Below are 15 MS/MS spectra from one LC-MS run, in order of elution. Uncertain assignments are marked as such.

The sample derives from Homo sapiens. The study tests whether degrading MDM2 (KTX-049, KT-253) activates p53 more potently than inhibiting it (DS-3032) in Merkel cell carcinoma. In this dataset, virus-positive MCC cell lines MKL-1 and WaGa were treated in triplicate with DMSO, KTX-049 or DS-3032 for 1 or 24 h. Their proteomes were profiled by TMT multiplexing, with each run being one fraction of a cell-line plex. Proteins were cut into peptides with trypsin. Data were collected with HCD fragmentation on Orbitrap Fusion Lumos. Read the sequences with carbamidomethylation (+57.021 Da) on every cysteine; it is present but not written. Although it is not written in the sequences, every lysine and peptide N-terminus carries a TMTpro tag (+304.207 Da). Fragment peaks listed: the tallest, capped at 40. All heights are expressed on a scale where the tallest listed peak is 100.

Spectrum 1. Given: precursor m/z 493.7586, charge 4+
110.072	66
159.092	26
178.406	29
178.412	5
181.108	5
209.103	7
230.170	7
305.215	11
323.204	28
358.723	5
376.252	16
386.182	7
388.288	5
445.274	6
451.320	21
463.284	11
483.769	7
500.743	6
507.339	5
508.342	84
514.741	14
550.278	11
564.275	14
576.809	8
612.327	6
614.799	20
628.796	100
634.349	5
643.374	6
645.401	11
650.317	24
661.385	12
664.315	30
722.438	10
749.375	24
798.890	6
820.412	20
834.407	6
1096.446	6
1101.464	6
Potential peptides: none found

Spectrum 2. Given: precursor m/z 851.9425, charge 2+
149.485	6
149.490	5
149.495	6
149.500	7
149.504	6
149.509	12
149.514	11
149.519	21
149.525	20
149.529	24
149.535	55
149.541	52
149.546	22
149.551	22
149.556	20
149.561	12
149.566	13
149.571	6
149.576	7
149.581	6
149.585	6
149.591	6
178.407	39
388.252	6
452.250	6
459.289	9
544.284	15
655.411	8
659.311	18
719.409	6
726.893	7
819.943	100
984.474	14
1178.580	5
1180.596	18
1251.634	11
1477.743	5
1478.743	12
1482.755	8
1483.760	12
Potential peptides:
- M[+15.9949]APVPLDDSNRPA: 0.80
- something else: 0.20
Ion assignments:
  452.250 b_1
  459.289 b_2-CH4SO
  544.284 y_5
  655.411 b_4-CH4SO
  659.311 y_6
  719.409 b_4
  819.943 precursor-CH4SO^2+
  984.474 y_9
  1180.596 y_11
  1251.634 y_12

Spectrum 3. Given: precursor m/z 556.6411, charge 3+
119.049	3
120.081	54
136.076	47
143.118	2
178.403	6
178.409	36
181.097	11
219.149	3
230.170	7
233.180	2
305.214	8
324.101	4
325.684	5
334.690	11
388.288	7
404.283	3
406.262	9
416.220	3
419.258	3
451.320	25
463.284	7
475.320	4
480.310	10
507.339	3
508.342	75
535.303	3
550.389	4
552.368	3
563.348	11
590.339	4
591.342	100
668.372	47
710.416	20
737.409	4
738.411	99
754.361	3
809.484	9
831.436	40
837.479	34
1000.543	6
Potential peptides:
- TGQFVYCGK: 0.99
Mods: only the fixed ones
Formula: C63[13C]14H120N14[15N]4O20S
Mass error: +1.0 ppm
Protein: Large ribosomal subunit protein uL2 (RPL8, P62917)
Taxon: Homo sapiens
Ion assignments:
  120.081 immonium F
  136.076 immonium Y
  305.214 tag ion
  324.101 internal YC
  334.690 y_3^2+
  406.262 b_1
  416.220 y_4^2+
  451.320 y_1
  463.284 b_2
  508.342 y_2
  563.348 a_3
  591.342 b_3
  668.372 y_3
  710.416 a_4
  738.411 b_4
  809.484 a_5
  831.436 y_4
  837.479 b_5
  1000.543 b_6

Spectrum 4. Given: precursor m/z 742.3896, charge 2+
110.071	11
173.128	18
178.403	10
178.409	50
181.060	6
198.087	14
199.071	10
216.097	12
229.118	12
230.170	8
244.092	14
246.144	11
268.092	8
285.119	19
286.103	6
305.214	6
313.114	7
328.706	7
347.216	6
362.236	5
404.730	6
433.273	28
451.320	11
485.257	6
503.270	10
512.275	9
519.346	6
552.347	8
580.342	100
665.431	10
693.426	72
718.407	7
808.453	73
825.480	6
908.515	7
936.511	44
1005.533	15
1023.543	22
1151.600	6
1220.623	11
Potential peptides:
- GAFIDQSQSLN: 0.99
Mods: only the fixed ones
Formula: C58[13C]7H103N15[15N]2O22
Mass error: +0.5 ppm
Protein: Ribonucleoside-diphosphate reductase large subunit (RRM1, P23921)
Taxon: Homo sapiens
Ion assignments:
  198.087 internal QS-H2O
  216.097 internal QS
  229.118 y_2-NH3
  244.092 internal DQ
  246.144 y_2
  305.214 tag ion
  362.236 b_1
  433.273 b_2
  552.347 a_3
  580.342 b_3
  665.431 a_4
  693.426 b_4
  808.453 b_5
  908.515 a_6
  936.511 b_6
  1005.533 b_7-H2O
  1023.543 b_7
  1151.600 b_8
  1220.623 b_9-H2O

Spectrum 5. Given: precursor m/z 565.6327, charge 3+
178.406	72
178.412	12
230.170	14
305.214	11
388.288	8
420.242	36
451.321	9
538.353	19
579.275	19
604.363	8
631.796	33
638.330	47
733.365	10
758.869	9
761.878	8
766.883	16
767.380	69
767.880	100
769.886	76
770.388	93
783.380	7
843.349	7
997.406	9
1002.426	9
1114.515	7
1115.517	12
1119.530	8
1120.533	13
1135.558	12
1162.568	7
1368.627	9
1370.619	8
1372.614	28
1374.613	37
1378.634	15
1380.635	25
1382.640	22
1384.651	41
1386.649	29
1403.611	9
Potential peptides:
- DIAWTEDSK, carrying a sodium ion in place of a proton (+21.982 Da) at an undetermined site: 0.40
- something else: 0.60
Ion assignments:
  305.214 tag ion
  420.242 b_1
  451.321 y_1
  538.353 y_2
  604.363 b_3
  638.330 y_8^2+
  1162.568 y_7

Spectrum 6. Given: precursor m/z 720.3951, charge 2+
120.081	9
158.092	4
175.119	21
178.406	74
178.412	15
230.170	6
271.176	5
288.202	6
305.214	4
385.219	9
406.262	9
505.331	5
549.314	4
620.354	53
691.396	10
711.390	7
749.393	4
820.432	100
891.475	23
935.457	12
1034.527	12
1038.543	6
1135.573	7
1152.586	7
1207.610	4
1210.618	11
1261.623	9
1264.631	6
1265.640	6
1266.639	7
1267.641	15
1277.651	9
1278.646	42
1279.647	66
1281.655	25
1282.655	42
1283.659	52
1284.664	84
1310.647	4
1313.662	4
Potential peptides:
- TVDAEAFNLR: 0.99
Mods: only the fixed ones
Formula: C57[13C]7H103N15[15N]2O20
Mass error: +1.1 ppm
Protein: Rabankyrin-5 (ANKFY1, Q9P2R3)
Taxon: Homo sapiens
Ion assignments:
  120.081 immonium F
  158.092 y_1-NH3
  175.119 y_1
  271.176 y_2-NH3
  288.202 y_2
  305.214 tag ion
  385.219 y_3-NH3
  406.262 b_1
  505.331 b_2
  549.314 y_4
  620.354 b_3
  691.396 b_4
  711.390 precursor-H2O^2+
  749.393 y_6
  820.432 b_5
  891.475 b_6
  935.457 y_8
  1034.527 y_9
  1038.543 b_7
  1152.586 b_8

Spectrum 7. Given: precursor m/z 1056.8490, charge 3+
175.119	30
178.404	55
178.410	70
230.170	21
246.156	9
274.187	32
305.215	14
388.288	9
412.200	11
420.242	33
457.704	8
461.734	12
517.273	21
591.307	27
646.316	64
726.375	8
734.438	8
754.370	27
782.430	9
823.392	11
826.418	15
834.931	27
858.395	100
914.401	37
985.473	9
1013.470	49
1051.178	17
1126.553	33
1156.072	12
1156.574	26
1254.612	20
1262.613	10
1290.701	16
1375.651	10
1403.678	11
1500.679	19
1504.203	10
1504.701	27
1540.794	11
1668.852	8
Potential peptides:
- N[+0.9840]GNYCVLQMDQSYKPDENEVR: 0.98
Mods: deamidation on N1
Formula: C122[13C]14H212N32[15N]4O46S2
Mass error: +3.2 ppm
Protein: Bifunctional purine biosynthesis protein ATIC (ATIC, P31939)
Taxon: Homo sapiens
Ion assignments:
  175.119 y_1
  274.187 y_2
  305.215 tag ion
  420.242 b_1
  517.273 y_4
  591.307 b_3
  646.316 y_5
  726.375 a_4
  754.370 b_4
  826.418 y_11-NH3^2+
  834.931 y_11^2+
  858.395 y_7
  914.401 b_5
  985.473 a_6
  1013.470 b_6
  1051.178 precursor-NH3^3+
  1126.553 b_7
  1156.072 b_14^2+
  1156.574 b_14^2+ isotope
  1254.612 b_8
  1290.701 y_8
  1500.679 b_10
  1540.794 y_10
  1668.852 y_11

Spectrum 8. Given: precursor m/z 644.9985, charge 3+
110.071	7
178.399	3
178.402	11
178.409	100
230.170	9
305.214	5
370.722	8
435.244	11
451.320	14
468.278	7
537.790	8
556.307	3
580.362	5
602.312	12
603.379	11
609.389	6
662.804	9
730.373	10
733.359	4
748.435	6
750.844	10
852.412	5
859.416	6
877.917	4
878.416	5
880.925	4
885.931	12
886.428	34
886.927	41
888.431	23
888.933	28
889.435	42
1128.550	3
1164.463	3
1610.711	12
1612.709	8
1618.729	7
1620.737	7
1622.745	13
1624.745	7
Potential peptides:
- YFDEISQDTGK plus a sodium ion in place of a proton (+21.982 Da), site not determined: 0.40
- something else: 0.60
Ion assignments:
  305.214 tag ion
  451.320 y_1
  468.278 b_1
  537.790 y_7^2+
  602.312 y_8^2+
  609.389 y_3
  730.373 b_3
  733.359 y_10^2+
  859.416 b_4

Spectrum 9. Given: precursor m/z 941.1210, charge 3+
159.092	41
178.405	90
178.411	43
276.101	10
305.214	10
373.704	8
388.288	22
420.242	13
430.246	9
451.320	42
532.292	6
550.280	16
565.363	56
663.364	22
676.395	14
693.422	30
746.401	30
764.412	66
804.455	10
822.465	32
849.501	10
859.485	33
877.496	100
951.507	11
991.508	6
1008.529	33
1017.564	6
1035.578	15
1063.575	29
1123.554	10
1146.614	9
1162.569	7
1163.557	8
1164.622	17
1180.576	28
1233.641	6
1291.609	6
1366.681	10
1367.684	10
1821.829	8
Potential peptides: no peptide assigned

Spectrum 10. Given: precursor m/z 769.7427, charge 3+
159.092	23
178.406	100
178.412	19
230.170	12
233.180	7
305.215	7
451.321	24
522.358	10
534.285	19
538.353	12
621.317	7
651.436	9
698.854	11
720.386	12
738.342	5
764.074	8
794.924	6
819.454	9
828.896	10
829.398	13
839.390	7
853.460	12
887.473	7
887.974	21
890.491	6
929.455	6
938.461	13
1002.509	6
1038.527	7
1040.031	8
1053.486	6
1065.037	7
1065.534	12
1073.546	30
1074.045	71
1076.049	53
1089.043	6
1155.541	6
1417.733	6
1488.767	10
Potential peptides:
- NDSVVAGGGAIEMELSK and a sodium ion in place of a proton (+21.982 Da), position not fixed by the fragments: 0.90
Protein: T-complex protein 1 subunit eta (CCT7, Q99832)
Taxon: Homo sapiens
Ion assignments:
  305.215 tag ion
  451.321 y_1
  534.285 b_2
  538.353 y_2
  621.317 b_3
  651.436 y_3
  720.386 b_4
  764.074 precursor-NH3^3+
  819.454 b_5
  887.473 y_15^2+
  890.491 b_6
  1417.733 y_11
  1488.767 y_12

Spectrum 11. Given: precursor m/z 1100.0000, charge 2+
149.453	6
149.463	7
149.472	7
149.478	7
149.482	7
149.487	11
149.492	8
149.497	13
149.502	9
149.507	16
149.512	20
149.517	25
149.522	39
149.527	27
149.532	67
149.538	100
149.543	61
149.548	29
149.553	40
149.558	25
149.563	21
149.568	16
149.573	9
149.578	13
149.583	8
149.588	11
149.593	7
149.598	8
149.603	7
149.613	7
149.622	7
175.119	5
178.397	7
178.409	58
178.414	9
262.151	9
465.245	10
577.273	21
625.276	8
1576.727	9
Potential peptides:
- CCPWEQLTQDWESR: 0.80
- something else: 0.20
Ion assignments:
  175.119 y_1
  262.151 y_2
  465.245 b_1
  577.273 y_4
  625.276 b_2

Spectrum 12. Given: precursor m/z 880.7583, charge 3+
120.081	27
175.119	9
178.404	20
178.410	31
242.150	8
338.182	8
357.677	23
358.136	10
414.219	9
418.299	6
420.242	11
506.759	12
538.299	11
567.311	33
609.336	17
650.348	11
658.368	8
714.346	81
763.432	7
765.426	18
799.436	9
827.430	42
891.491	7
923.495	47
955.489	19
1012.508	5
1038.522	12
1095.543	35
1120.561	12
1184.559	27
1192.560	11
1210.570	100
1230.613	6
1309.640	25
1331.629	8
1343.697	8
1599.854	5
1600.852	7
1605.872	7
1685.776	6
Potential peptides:
- DFM[+15.9949]IQGGDFVN[+0.9840]GDGTGVASIYR: 0.99
Mods: oxidation on M3 and deamidation on N11
Formula: C109[13C]7H175N27[15N]2O39S
Mass error: +1.2 ppm
Protein: Peptidyl-prolyl cis-trans isomerase H (PPIH, O43447)
Taxon: Homo sapiens
Ion assignments:
  120.081 immonium F
  175.119 y_1
  242.150 internal IQ
  338.182 y_2
  358.136 internal QGGD
  420.242 b_1
  538.299 y_4
  567.311 b_2
  609.336 y_5
  650.348 b_3-CH4SO
  714.346 b_3
  763.432 b_4-CH4SO
  765.426 y_7
  799.436 a_4
  827.430 b_4
  891.491 b_5-CH4SO
  923.495 y_9
  955.489 b_5
  1012.508 b_6
  1038.522 y_10
  1095.543 y_11
  1120.561 b_8-CH4SO
  1184.559 b_8
  1192.560 y_12-H2O
  1210.570 y_12
  1309.640 y_13
  1331.629 b_9
  1685.776 y_17

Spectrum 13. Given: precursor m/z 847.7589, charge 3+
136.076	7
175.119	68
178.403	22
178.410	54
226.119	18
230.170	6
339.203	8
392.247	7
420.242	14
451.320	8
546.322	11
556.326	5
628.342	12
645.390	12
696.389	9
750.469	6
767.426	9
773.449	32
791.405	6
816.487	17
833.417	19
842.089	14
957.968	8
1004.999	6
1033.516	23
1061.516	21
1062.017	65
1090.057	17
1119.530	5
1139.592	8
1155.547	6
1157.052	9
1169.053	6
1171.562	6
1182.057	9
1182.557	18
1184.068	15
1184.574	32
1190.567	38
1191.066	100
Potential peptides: none found

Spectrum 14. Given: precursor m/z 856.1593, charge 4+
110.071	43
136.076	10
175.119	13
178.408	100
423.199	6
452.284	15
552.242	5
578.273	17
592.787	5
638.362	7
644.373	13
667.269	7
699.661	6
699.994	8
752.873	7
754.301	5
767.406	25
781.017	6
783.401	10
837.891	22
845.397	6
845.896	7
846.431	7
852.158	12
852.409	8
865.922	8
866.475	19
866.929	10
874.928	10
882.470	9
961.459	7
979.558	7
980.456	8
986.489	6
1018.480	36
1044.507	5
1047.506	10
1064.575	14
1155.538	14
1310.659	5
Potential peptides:
- FWEVISDEHGIDPTGTYHGDSDLQ[+0.9840]LER: 0.70
- something else: 0.30
Ion assignments:
  110.071 immonium H
  136.076 immonium Y
  175.119 y_1
  423.199 internal HGID
  452.284 b_1
  638.362 b_2
  752.873 b_10^2+
  767.406 b_3
  845.397 y_15^2+
  845.896 y_15^2+ isotope
  866.475 b_4
  866.929 b_12^2+
  979.558 b_5
  1310.659 b_8

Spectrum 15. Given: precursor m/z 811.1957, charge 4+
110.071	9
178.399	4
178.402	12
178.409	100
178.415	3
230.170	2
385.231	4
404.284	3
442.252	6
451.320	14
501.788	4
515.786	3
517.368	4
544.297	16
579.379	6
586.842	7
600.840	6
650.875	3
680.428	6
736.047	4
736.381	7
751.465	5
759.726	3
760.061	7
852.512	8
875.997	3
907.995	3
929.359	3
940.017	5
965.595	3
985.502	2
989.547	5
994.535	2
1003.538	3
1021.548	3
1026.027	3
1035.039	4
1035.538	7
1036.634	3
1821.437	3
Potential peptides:
- VIHDNFGIVEGLM[+15.9949]TTVHAITATQK, carrying a sodium ion in place of a proton (+21.982 Da) at an undetermined site: 0.90
Protein: Glyceraldehyde-3-phosphate dehydrogenase (GAPDH, P04406)
Taxon: Homo sapiens
Ion assignments:
  110.071 immonium H
  385.231 b_4^2+
  404.284 b_1
  442.252 b_5^2+
  451.320 y_1
  515.786 b_6^2+
  517.368 b_2
  544.297 b_7^2+
  579.379 y_2
  600.840 b_8^2+
  680.428 y_3
  736.047 b_17^3+
  736.381 b_17^3+ isotope
  751.465 y_4
  759.726 b_18^3+
  760.061 b_18^3+ isotope
  852.512 y_5
  965.595 y_6
  985.502 b_15^2+
  989.547 y_16-CH4SO^2+
  1021.548 y_16^2+
  1026.027 b_16-H2O^2+
  1035.039 b_16^2+
  1035.538 b_16^2+ isotope
  1036.634 y_7